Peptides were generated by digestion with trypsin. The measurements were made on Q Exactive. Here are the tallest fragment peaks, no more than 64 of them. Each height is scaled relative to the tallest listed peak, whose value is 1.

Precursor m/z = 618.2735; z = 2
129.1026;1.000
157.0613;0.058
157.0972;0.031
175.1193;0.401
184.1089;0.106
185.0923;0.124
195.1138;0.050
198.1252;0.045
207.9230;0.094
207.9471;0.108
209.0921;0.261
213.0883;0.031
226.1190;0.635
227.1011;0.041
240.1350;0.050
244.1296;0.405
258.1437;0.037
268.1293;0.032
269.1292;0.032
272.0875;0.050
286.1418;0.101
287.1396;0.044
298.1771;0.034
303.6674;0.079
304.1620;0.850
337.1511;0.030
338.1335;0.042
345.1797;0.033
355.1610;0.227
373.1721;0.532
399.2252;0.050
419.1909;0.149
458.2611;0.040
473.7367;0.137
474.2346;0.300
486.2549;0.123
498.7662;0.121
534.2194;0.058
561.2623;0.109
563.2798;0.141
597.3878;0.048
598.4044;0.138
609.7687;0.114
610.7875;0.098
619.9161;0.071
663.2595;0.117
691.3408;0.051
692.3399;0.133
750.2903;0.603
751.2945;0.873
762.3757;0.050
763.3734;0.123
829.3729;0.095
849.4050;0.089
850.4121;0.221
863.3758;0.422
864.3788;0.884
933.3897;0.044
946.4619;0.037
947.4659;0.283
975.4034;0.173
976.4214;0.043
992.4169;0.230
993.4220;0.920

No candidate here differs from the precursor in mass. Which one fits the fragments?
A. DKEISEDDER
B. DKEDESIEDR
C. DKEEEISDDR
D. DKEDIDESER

Answer: A

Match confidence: secure
Fragment ions:
* 175.1193 = y1
* 226.1190 = b2-H2O
* 227.1011 = b2-NH3
* 240.1350 = internal-KE-H2O
* 244.1296 = b2
* 258.1437 = internal-KE
* 304.1620 = y2
* 345.1797 = a3
* 355.1610 = b3-H2O
* 373.1721 = b3
* 419.1909 = y3
* 458.2611 = a4
* 486.2549 = b4
* 534.2194 = y4
* 663.2595 = y5
* 750.2903 = y6
* 863.3758 = y7
* 992.4169 = y8